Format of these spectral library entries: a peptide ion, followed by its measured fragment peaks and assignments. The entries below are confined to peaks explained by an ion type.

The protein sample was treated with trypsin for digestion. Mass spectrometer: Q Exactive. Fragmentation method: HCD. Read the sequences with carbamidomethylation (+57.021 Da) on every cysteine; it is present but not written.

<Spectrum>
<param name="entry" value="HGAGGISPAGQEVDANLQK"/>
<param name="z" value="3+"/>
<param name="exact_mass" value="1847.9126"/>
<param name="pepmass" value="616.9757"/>
<mz>580.281 562.269 688.358 493.249 200.138 147.112 787.425 129.102 916.465 186.086 169.097 281.638 141.101 573.337 258.143 380.164 748.363 354.173 228.133 130.086 330.165 226.117 275.169 257.158 1101.540 129.064 805.388 201.122 183.111 171.111 301.111 243.142 388.251 195.085 552.284 414.194 242.147 513.759 258.106 635.311</mz>
<i>999 752 542 504 400 333 327 324 296 283 276 248 243 243 239 236 234 233 232 213 198 194 191 168 166 163 161 151 147 139 139 139 138 131 118 113 107 104 67 66</i>
<assignment>"b7" "b7-18" "y6" "b6" "internal NL-28" "y1" "y7" "y1-18" "y8" "internal GQ" "internal PA" "b7-18^2" "internal PA-28" "y5" "y2-17" "b5" "b9" "internal PAGQ" "internal NL" "y1-17" "b8-18^2" "internal PAG" "y2" "y2-18" "y10" "internal GA" "b10" "internal IS" "internal IS-18" "internal GI" "internal DAN" "y4-17^2" "y3" "b2" "a7" "internal GQEV" "internal LQ" "y9-18^2" "internal QE" "y12^2"</assignment>
</Spectrum>
Confidence: 99%

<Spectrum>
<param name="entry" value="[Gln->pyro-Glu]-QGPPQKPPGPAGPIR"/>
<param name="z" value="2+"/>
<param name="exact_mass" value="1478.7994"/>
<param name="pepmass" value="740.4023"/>
<mz>861.488 266.112 380.190 323.169 451.265 335.169 363.163 491.221 764.438 989.588 175.118 431.249 226.117 354.211 656.377 731.888 667.385 610.363 495.297 716.367 442.276 602.290 238.118 1117.632</mz>
<i>999 347 305 188 136 136 132 112 109 76 72 69 68 57 47 35 32 30 29 28 13 12 11 10</i>
<assignment>"y9" "b3" "internal GPPQ" "internal PPQ" "internal PPQK" "a4" "b4" "b5" "y8" "y10" "y1" "y9^2" "internal PQ" "internal PQK" "y13^2" "p-17^2" "y7" "y6" "y10^2" "b7" "y4" "b6-17" "a3" "y11"</assignment>
</Spectrum>
Confidence: 99%

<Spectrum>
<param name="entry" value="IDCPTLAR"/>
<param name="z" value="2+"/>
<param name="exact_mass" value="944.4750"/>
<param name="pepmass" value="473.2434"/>
<mz>86.096 175.118 70.065 133.042 557.339 201.122 229.116 832.400 717.366 74.060 112.086 460.284</mz>
<i>999 302 176 161 148 135 82 69 64 63 43 30</i>
<assignment>"Imm-L/I" "y1" "Imm-P" "Imm-C(cam)" "y5" "a2" "b2" "y7" "y6" "Imm-T" "Imm-R-17" "y4"</assignment>
</Spectrum>
Confidence: 99%